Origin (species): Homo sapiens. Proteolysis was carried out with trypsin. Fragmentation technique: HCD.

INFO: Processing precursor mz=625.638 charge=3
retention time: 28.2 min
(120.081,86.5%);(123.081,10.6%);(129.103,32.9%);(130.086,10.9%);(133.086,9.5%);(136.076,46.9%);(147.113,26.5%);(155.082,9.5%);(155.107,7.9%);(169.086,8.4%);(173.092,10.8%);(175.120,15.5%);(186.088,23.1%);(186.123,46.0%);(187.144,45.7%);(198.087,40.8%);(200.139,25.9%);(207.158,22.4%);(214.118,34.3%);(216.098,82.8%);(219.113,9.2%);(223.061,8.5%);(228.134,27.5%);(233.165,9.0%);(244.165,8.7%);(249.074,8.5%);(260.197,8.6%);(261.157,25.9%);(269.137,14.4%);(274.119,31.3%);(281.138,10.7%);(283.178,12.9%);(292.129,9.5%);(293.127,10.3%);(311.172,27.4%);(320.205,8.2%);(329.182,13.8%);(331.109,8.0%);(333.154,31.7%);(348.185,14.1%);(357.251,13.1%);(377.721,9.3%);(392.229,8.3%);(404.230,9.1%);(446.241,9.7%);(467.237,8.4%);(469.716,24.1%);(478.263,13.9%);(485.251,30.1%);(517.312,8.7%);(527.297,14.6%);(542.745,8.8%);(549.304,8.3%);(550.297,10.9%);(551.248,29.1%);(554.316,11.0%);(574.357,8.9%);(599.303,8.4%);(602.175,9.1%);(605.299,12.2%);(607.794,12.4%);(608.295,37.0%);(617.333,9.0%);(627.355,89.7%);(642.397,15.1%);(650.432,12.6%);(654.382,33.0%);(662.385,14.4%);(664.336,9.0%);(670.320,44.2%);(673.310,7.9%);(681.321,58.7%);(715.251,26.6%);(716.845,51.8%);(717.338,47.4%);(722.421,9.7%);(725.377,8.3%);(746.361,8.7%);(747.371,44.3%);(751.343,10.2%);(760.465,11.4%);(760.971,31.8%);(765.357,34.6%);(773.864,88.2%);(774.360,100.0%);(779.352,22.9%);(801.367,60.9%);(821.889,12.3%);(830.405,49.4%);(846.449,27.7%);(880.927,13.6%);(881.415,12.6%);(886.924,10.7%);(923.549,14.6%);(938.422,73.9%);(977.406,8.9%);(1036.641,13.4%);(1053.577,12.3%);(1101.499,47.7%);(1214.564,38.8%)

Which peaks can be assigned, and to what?
* 147.113 = y1 +K
* 261.157 = y2 +N
* 348.185 = y3 +S
* 485.251 = y4 +H
* 670.320 = y6 +GQ
* 801.367 = y7 +M
* 938.422 = y8 +H
* 469.716 = y8++
* 1101.499 = y9 +Y
* 551.248 = y9++
* 1214.564 = y10 +L
* 607.794 = y10++
* 681.321 = y11++ +F
* 716.845 = y12++ +A
* 773.864 = y13++ +N
* 830.405 = y14++ +L
* 880.927 = y15++ +T
* 216.098 = b2 +[+43.0058]-AT
* 329.182 = b3 +L
* 129.103 = y1-H2O
* 130.086 = y1-NH3
* 467.237 = y4-H2O
* 542.745 = y9-NH3++
* 765.357 = y13-NH3++
* 821.889 = y14-NH3++
* 198.087 = b2-H2O
* 311.172 = b3-H2O
* 186.088 = internal NA
* 200.139 = internal LN-CO
* 219.113 = internal AF
* 228.134 = internal LN
* 333.154 = internal NAF
* 446.241 = internal LNAF
* 120.081 = immonium F
* 136.076 = immonium Y
* 774.360 = y13++ isotope

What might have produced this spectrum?
[+43.0058]-ATLNAFLYHMGQHSNK, very strong, 99%

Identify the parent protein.
ATPase family AAA domain-containing protein 3B (ATAD3B, Q5T9A4), residues 431 to 446.

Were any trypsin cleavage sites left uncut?
Missed sites: 0.

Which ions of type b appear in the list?
b2 and b3.